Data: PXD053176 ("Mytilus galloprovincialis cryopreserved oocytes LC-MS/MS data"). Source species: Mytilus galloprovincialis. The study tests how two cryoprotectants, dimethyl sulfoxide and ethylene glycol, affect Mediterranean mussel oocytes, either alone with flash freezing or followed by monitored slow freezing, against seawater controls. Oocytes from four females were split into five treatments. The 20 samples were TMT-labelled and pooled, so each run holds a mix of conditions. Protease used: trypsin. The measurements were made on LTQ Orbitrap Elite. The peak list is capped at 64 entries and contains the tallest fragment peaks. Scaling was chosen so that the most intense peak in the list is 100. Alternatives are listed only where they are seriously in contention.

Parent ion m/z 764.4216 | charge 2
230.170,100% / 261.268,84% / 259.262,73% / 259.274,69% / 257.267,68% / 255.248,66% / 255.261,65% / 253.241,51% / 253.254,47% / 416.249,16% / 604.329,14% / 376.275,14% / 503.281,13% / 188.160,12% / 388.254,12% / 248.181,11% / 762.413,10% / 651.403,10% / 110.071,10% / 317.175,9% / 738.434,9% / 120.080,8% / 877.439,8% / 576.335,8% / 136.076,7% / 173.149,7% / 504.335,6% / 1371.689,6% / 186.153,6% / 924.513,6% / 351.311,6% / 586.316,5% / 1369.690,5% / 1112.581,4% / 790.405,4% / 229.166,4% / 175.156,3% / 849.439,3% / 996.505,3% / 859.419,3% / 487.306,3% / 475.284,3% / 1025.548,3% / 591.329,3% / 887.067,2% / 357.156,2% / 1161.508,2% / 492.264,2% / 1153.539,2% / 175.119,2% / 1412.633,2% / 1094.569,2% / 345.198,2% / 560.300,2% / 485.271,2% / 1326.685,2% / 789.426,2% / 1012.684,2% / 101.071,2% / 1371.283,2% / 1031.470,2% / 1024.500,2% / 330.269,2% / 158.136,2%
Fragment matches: 230.17 tag ion | 416.25 b1 | 604.33 b3 | 376.28 y1 | 503.28 b2 | 388.25 a1 | 762.41 a4 | 651.40 y3 | 738.43 y4 | 120.08 imm(F) | 877.44 b5 | 576.34 a3 | 504.34 y2 | 924.51 y5 | 586.32 b3-H2O | 790.41 b4 | 849.44 a5 | 487.31 y2-NH3 | 475.28 a2 | 485.27 b2-H2O | 101.07 imm(Q) | 1024.50 b6
Likeliest peptide: (tmt)-WSTWSFQK(tmt) (99%)
Mods: a TMT 6/10/11-plex tag on the N-terminus and a TMT 6/10/11-plex tag on K8
Monoisotopic mass: 1526.8287 Da
Error: -0.1 ppm
Share of listed intensity explained: 28%
Backbone bonds with an ion: 7 of 7